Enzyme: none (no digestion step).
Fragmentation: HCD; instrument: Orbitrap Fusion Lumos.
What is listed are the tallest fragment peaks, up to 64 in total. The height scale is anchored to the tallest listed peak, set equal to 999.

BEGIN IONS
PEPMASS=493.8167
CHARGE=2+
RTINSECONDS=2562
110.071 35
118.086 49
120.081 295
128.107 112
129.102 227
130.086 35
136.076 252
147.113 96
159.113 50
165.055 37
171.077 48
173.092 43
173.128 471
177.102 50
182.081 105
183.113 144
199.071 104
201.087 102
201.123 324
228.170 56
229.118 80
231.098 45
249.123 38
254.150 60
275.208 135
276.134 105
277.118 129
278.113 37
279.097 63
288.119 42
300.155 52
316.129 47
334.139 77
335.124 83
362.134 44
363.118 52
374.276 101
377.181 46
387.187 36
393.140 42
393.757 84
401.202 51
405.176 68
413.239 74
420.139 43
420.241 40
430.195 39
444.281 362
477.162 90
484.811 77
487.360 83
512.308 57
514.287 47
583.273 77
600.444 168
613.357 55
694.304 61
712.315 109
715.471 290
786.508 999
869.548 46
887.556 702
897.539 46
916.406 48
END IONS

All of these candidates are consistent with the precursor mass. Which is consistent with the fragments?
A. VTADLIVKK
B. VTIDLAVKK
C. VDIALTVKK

Option A, VTADLIVKK. Tally of matched b and y ions: 13 for A, 9 for B and 7 for C.

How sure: 0.99
Identified fragments: 129.102 y1-H2O, 130.086 y1-NH3, 147.113 y1, 173.092 int TA, 173.128 a2, 183.113 b2-H2O, 201.123 b2, 228.170 int VK, 229.118 int DL, 254.150 b3-H2O, 275.208 y2, 288.119 int TAD, 300.155 int ADL, 374.276 y3, 387.187 b4, 393.757 y7²⁺, 401.202 int TADL, 413.239 int ADLI, 444.281 y8²⁺, 484.811 precursor-H2O²⁺, 487.360 y4, 600.444 y5, 613.357 b6, 715.471 y6, 786.508 y7, 869.548 y8-H2O, 887.556 y8
Apparently also in the isolation window: AGFEDKSAY/2 at m/z 494.22, with 182.081 y1, 276.134 b3, 405.176 b4, 583.273 y5, 712.315 y6, 916.406 y8